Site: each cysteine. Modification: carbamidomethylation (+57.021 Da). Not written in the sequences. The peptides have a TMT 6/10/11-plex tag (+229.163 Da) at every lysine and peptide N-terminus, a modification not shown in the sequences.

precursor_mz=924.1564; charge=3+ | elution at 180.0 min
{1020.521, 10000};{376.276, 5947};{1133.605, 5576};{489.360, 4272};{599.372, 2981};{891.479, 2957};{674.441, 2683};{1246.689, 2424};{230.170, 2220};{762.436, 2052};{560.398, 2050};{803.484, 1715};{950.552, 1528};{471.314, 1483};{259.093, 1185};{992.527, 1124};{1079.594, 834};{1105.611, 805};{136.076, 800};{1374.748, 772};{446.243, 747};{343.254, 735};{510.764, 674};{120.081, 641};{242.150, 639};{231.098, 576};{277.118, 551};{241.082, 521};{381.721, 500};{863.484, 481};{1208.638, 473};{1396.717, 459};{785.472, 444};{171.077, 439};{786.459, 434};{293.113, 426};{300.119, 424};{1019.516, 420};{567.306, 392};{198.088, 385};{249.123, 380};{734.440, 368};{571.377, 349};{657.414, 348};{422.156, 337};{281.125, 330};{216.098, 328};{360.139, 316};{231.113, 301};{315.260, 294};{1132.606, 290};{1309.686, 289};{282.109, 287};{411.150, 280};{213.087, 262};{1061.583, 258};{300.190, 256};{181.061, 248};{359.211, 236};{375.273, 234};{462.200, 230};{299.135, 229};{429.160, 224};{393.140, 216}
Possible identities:
- LQQYEEIIQSTEEFENALK - confident
Elemental formula: C118[13C]8H198N26[15N]2O41
Theoretical neutral mass: 2769.4478 Da
Mass error: -0.2 ppm
Intensity explained: 90%
Bond coverage: 18 of 18
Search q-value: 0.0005
Observed mass: 2769.447 Da
Stretches of unproven order: none
Fragment annotation: 120.081 (immonium F); 136.076 (immonium Y); 198.088 (internal-QS-H2O); 213.087 (internal-TE-H2O); 216.098 (internal-QS); 230.170 (whole tag); 231.098 (internal-TE); 241.082 (internal-EE-H2O); 242.150 (internal-IQ); 249.123 (internal-EF-CO); 259.093 (internal-EE); 277.118 (internal-EF); 293.113 (internal-YE); 315.260 (a_1); 343.254 (b_1); 360.139 (internal-TEE); 376.276 (y_1); 422.156 (internal-YEE); 462.200 (internal-FENA); 471.314 (b_2); 489.360 (y_2); 560.398 (y_3); 571.377 (a_3); 599.372 (b_3); 657.414 (y_4-NH3); 674.441 (y_4); 734.440 (a_4); 762.436 (b_4); 785.472 (y_5-H2O); 786.459 (y_5-NH3); 803.484 (y_5); 863.484 (a_5); 891.479 (b_5); 950.552 (y_6); 992.527 (a_6); 1020.521 (b_6); 1061.583 (y_7-H2O); 1079.594 (y_7); 1105.611 (a_7); 1133.605 (b_7); 1208.638 (y_8); 1246.689 (b_8); 1309.686 (y_9); 1374.748 (b_9); 1396.717 (y_10)

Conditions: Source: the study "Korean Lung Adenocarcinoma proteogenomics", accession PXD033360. Species: Homo sapiens. Sample details: material: lung tissue; clinical group: never-smoker lung adenocarcinoma without EGFR or ALK alteration; extract: tryptic peptides, high-pH reversed-phase fraction, global proteome; fraction: 7. Enzymatic digestion was performed using trypsin. Setup: Q Exactive, HCD.